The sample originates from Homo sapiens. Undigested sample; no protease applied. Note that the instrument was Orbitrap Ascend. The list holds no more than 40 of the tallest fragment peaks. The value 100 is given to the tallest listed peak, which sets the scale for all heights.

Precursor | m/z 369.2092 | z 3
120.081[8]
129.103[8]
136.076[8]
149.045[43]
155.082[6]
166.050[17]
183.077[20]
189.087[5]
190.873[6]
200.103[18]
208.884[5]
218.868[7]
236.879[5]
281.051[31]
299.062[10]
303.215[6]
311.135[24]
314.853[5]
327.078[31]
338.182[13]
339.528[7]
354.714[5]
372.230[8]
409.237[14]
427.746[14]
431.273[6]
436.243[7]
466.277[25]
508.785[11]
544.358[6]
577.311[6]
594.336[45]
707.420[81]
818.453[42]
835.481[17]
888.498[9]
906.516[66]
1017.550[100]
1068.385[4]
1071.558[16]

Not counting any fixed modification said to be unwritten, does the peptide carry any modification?
No, nothing to report.

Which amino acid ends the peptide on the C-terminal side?
That is tyrosine (Y).

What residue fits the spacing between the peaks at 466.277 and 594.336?
Gap 128.059: glutamine (Q), residue mass 128.059.

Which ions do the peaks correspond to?
y2 +RY 338.182
y3 +K 466.277
y4 +Q 594.336
y5 +L 707.420
y6 +Q 835.481
y7 +A 906.516
b2 +AQ 200.103
y4-NH3 577.311
y6-NH3 818.453
y8-NH3 1017.550
b2-NH3 183.077
imm Y 136.076

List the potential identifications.
AQAQLQKRY [confident]

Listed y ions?
y2, y3, y4, y5, y6 and y7.

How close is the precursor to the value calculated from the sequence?
The calculated value is m/z 369.2086, and the resulting error is +1.6 ppm.

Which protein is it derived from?
Coiled-coil domain-containing protein 50 (CCDC50, Q8IVM0), residues 69 to 77.